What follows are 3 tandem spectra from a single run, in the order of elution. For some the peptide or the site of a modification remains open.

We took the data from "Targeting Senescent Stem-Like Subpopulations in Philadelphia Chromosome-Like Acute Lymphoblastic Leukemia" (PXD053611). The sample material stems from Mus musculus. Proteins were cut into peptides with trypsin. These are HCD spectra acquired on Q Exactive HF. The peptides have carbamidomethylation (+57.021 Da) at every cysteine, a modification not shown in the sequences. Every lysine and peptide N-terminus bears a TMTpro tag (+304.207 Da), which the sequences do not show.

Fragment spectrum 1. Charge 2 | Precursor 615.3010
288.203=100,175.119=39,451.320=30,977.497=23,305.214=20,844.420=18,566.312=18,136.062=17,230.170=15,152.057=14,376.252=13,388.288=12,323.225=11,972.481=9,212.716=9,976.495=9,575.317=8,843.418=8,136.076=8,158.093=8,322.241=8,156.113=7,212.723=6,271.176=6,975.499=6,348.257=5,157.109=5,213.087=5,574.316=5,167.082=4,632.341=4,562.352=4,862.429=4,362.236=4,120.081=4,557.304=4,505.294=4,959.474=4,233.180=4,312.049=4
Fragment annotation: none
Assignment: unidentified

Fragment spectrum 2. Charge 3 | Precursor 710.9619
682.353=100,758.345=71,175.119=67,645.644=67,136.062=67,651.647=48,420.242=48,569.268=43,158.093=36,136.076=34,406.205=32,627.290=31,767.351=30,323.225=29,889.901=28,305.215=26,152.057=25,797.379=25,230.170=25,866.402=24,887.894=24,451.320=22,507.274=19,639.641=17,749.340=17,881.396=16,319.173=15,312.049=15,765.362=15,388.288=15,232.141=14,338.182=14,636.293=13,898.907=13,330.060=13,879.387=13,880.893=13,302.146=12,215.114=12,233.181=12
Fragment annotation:
m/z 682.353: y6
m/z 175.119: y1
m/z 420.242: b1
m/z 569.268: y5
m/z 158.093: y1-NH3
m/z 136.076: immonium Y
m/z 406.205: y4
m/z 305.215: cleaved tag
m/z 797.379: y7
m/z 866.402: y8-H3PO4
m/z 507.274: b2
m/z 319.173: y3
m/z 232.141: y2
m/z 302.146: y3-NH3
m/z 215.114: y2-NH3
Assignment: DSYS[Phospho]SSRS[Phospho]DLYSSGR (30%); else DSYSS[Phospho]SRS[Phospho]DLYSSGR (20%); else DSY[Phospho]SSSRS[Phospho]DLYSSGR (15%); else DSYSSS[Phospho]RS[Phospho]DLYSSGR (5%)
Localization is not certain.

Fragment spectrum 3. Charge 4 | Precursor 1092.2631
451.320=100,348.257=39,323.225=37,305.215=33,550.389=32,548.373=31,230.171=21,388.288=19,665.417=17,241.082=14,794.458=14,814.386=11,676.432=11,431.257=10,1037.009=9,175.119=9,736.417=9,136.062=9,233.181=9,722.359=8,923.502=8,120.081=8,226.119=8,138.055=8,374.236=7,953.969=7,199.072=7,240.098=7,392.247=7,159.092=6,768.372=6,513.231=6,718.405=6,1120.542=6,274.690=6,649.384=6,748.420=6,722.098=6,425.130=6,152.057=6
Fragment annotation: none
Assignment: not identified